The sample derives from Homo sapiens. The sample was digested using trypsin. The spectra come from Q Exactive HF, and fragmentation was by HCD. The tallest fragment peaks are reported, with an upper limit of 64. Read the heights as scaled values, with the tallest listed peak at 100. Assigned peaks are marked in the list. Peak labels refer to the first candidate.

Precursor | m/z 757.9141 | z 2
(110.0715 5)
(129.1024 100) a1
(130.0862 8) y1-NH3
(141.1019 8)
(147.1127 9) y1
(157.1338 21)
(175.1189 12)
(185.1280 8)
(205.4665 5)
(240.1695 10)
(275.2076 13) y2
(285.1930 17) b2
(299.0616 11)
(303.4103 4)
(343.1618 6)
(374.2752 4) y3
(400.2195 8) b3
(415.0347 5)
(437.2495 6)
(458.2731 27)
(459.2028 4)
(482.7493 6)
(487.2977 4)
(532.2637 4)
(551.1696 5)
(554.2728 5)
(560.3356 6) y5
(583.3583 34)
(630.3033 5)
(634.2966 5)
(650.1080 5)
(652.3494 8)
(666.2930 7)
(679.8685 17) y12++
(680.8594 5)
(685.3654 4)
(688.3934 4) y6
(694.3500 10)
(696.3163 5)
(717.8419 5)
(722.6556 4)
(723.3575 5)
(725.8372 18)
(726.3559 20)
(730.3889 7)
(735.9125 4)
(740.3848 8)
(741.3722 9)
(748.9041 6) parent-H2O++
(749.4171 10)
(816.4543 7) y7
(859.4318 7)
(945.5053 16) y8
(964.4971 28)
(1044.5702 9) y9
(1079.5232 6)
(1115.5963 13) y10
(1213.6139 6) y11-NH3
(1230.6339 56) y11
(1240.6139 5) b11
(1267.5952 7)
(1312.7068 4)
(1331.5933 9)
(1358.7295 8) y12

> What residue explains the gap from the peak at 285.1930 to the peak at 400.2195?
The residue mass of aspartate (D) is 115.0269, which matches the gap of 115.0265.

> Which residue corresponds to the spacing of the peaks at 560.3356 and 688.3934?
Difference 128.0578, in line with glutamine (Q) (residue mass 128.0586).

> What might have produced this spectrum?
[Carbamidomethyl]-VKDAVEQQGEVKK
ID confidence: very likely
Not ruled out: nothing close